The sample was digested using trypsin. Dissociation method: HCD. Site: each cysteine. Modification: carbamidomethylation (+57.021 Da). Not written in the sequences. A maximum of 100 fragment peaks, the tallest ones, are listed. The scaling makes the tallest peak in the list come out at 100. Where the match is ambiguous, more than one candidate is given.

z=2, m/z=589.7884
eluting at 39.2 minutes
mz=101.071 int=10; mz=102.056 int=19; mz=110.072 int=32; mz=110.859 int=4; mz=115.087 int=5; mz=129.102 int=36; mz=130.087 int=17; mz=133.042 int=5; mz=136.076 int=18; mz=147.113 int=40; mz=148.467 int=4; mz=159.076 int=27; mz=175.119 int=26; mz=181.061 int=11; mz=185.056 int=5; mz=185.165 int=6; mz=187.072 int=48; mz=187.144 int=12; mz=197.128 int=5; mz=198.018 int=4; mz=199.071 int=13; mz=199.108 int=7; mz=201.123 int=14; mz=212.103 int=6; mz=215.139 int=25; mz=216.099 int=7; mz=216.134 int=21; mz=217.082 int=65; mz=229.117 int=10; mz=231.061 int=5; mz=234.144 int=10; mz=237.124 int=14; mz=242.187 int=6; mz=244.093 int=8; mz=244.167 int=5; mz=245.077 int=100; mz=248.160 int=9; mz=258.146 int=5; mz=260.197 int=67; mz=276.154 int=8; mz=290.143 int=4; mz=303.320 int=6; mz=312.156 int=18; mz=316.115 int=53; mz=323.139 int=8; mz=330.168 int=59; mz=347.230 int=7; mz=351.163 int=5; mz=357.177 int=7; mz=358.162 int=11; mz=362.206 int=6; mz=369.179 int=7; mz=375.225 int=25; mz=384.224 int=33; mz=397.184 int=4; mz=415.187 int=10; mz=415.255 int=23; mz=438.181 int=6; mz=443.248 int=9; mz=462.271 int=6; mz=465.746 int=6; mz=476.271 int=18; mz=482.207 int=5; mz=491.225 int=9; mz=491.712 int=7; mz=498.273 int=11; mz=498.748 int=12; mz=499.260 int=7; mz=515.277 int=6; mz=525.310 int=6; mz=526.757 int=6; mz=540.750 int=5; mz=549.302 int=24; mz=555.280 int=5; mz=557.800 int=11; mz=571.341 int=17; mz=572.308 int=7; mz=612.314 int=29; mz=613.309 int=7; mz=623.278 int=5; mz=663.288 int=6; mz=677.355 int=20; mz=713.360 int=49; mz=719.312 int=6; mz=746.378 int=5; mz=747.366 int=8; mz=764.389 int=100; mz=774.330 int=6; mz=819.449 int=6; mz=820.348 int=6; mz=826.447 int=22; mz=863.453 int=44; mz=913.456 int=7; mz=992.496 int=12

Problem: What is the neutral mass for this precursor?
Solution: 1177.562 Da, obtained as 2 × (m/z − 1.00728).

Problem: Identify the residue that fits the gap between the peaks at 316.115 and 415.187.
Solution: Spacing 99.072 -> valine (V), residue mass 99.068.

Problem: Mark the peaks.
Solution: y1 175.119, y4 462.271, y5 549.302, y6 677.355, y7 764.389, y8 863.453, y9 992.496, b2 187.072, b3 316.115, b4 415.187, y7-H2O 746.378, y7-NH3 747.366, a2 159.076, Imm-Q 101.071, Imm-E 102.056

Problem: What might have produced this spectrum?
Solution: DAEVSQSSSIR
Est. probability: 0.99

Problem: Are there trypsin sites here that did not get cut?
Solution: Zero missed sites.

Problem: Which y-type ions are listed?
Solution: y1, y4, y5, y6, y7, y8 and y9.

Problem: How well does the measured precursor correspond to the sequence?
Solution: The m/z calculates to 589.7860, so the error is +4.0 ppm.